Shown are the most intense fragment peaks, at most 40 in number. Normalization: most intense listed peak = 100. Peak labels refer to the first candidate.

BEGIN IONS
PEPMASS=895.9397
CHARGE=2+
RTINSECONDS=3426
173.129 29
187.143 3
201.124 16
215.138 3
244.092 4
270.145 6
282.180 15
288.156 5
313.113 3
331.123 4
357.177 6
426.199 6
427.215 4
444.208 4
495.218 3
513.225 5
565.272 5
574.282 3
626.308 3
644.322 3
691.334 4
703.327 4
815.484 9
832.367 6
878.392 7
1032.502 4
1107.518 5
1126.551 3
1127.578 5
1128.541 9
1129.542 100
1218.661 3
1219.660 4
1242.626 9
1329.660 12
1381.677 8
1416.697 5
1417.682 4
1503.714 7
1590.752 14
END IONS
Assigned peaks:
* 282.180 = y2
* 574.282 = y4
* 703.327 = y5
* 832.367 = y6
* 1032.502 = y8
* 1129.542 = y9
* 565.272 = y9(2+)
* 1242.626 = y10
* 1329.660 = y11
* 1416.697 = y12
* 1503.714 = y13
* 1590.752 = y14
* 201.124 = b2
* 288.156 = b3
* 270.145 = b3-18
* 357.177 = b4-18
* 444.208 = b5-18
* 644.322 = b7-18
* 173.129 = a2
Peptide call: TVSSSSLPSLEEYEPR(+10.01) [near certain, 99%]
Mods: a heavy SILAC label on R16
Chemical formula: C70[13C]6H121N15[15N]4O30
Cleavages seen: 11 of 15
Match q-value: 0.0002
Organism: Homo sapiens
Measured neutral mass: 1789.865 Da

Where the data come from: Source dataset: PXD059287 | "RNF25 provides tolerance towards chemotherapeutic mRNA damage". The sample analysed here came from Homo sapiens. Conditions of this sample: strain: HAP1; material: cells; dose: 5 µM; time: 4 hours; extract: diGly (ubiquitin remnant) peptide enrichment. Proteolysis: trypsin. Measured on Q Exactive Plus (HCD).